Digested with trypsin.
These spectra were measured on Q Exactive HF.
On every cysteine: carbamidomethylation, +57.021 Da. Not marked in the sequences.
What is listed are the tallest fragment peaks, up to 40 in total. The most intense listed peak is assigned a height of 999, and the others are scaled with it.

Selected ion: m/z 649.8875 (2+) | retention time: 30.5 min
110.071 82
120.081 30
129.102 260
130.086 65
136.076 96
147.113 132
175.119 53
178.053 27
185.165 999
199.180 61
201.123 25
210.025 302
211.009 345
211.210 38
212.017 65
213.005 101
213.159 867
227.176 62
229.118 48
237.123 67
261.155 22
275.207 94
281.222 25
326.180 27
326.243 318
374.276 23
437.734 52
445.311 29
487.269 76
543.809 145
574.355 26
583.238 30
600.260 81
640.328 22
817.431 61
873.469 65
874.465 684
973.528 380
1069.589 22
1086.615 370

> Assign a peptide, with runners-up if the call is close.
VILVGNEEAVKK, probability 99%

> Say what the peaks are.
y1-18 (129.102); y1-17 (130.086); y1 (147.113); a2 (185.165); internal-IL-28 (199.180); b2 (213.159); internal-IL (227.176); y2 (275.207); b3 (326.243); y3 (374.276); y8^2+ (437.734); y4 (445.311); y9^2+ (487.269); y10^2+ (543.809); y5 (574.355); y8 (874.465); y9 (973.528); y10-17 (1069.589); y10 (1086.615)

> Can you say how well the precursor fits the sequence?
Using the theoretical m/z of 649.8876, one obtains an error of -0.1 ppm.